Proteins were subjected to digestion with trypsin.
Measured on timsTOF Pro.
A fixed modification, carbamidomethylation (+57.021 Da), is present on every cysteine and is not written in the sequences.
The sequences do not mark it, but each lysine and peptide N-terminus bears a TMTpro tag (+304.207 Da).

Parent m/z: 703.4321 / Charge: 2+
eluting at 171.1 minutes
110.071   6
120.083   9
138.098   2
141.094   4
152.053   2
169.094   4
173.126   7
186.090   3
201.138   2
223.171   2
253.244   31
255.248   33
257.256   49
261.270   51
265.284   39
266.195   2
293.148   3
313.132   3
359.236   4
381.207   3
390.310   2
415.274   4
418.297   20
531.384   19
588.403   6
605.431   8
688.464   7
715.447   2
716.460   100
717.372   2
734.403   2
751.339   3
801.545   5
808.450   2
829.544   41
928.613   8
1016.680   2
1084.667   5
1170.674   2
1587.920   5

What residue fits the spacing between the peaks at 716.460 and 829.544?
The gap equals 113.084 and corresponds to leucine or isoleucine (L/I), which has a residue mass of 113.084.

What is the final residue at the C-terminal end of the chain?
Residue: alanine (A).

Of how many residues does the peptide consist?
11 residues long.

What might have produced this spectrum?
LIGQIVSSITA (0.99)

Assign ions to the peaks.
b1 at 418.30 | b2 at 531.38 | b3 at 588.40 | a4 at 688.46 | b4 at 716.46 | a5 at 801.55 | b5 at 829.54 | b6 at 928.61 | b8-H2O at 1084.67

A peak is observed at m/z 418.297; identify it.
It is b1 at m/z 418.297: the first residue (L), charge 1+.

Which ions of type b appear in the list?
b1, b2, b3, b4, b5 and b6.